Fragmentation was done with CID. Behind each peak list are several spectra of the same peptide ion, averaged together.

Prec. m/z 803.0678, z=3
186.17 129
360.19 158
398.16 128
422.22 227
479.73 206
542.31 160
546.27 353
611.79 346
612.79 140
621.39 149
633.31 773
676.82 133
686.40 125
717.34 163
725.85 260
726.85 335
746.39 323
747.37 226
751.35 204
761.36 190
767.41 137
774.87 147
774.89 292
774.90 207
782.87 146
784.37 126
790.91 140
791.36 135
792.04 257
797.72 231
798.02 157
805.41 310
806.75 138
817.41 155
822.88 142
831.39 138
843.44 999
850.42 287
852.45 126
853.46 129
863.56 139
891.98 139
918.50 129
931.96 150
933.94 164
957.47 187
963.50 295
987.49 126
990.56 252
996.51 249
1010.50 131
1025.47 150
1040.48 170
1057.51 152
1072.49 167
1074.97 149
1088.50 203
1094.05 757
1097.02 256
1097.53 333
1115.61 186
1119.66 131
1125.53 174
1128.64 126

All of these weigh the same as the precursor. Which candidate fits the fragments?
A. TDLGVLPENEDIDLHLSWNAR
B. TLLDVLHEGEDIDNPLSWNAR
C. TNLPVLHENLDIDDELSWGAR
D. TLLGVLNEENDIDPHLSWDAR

It is B, TLLDVLHEGEDIDNPLSWNAR.

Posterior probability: 99%
Peak annotations:
y3: 360.19
y7^2: 422.22
b5: 542.31
y4: 546.27
b11^2: 611.79
y5: 633.31
b13^2: 725.85
y6: 746.39
b14^2: 782.87
b15-NH3^2: 822.88
b15^2: 831.39
y7: 843.44
y8: 957.47
y18^2: 1040.48
y9: 1072.49
y19-NH3^2: 1088.50
y19^2: 1097.02
y19^2 M+1: 1097.53